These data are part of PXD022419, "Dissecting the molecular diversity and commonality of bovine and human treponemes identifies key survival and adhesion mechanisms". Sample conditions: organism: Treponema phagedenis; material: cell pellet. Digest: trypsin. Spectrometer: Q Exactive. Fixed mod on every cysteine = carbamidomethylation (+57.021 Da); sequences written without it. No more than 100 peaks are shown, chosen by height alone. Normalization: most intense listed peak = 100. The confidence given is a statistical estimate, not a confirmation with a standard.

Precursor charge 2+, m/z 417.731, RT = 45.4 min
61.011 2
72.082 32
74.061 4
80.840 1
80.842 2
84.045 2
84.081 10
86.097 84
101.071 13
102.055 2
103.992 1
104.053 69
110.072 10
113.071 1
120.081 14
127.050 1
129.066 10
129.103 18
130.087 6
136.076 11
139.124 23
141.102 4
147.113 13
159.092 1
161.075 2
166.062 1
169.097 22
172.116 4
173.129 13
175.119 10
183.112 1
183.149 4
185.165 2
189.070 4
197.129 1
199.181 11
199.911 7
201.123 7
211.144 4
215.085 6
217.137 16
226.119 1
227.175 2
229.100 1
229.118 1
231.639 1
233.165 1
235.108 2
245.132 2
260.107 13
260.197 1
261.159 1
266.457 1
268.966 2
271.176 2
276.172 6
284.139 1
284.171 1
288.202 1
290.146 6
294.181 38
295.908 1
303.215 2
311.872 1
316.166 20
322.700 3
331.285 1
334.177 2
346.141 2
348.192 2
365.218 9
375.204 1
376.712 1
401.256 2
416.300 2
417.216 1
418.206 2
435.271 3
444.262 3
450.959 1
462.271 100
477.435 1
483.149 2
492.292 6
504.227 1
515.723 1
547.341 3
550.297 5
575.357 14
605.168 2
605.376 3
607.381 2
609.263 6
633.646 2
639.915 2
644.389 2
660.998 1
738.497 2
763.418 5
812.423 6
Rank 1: AGMIPAFK - 0.99
Modified residues: none; Calculated monoisotopic mass: 833.4469 Da; Matched intensity: 67%; Bond coverage: 7 of 7; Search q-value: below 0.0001; Order taken from the database: none
Fragment ions:
y4: 462.271
imm. L/I: 86.097
imm. M: 104.053
y2: 294.181
PA internal: 169.097
PAF internal: 316.166
y1-H2O: 129.103
MI-CO internal: 217.137
y5: 575.357
imm. F: 120.081
y1: 147.113
b3: 260.107
a2: 101.071
imm. K-NH3: 84.081
b2: 129.066
y3: 365.218
y1-NH3: 130.087
y2-H2O: 276.172
y7: 763.418
IP-CO internal: 183.149
PA-CO internal: 141.102
IP internal: 211.144
GM internal: 189.070
y4-H2O: 444.262
MI internal: 245.132
GM-CO internal: 161.075
y3-NH3: 348.192
y4(2+): 231.639